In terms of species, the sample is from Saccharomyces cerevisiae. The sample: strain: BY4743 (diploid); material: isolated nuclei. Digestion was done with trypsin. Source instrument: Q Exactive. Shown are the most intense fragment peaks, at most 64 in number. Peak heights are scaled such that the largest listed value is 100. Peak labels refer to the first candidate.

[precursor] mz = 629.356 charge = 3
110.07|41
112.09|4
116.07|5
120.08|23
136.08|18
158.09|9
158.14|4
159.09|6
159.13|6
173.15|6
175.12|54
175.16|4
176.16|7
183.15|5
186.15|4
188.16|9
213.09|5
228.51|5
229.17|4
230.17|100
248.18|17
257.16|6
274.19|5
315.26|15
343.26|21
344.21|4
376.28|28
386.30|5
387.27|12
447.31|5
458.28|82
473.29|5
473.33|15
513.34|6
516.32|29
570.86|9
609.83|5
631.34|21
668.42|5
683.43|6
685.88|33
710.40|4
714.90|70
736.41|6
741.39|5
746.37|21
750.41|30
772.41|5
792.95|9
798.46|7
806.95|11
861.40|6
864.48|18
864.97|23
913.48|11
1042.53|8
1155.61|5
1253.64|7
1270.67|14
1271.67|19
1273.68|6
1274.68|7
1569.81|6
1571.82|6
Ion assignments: whole tag 230.17 | b_2 458.28 | y_10(2+) 714.90 | y_1 175.12 | b_8(2+) 685.88 | b_9(2+) 750.41 | y_4 516.32 | b_1 343.26 | y_5 631.34 | y_6 746.37 | a_1 315.26 | y_3 387.27 | int. PIK[+229.1629]DDD 913.48 | b_10(2+) 806.95 | y_1-17 158.09 | b_6(2+) 570.86 | int. PIK[+229.1629]DD 798.46 | y_7 861.40 | b_5(2+) 513.34 | int. DPIK[+229.1629] 683.43 | y_2-17 257.16 | y_8(2+) 609.83 | b_4 668.42 | int. DP 213.09 | int. K[+229.1629]D 473.29 | y_2 274.19 | y_11(2+) 772.41 | b_9-18(2+) 741.39 | imm. R-17 112.09
Interpretation: [+229.1629]-LDPIK[+229.1629]DDDELVR (very strong)
Modified residues: a TMT 6/10/11-plex tag on the N-terminus and a TMT 6/10/11-plex tag on K5; Formula: C77[13C]8H142N18[15N]2O27; Species: Saccharomyces cerevisiae; Measured neutral mass: 1885.046 Da; Stretches of unproven order: P3-I4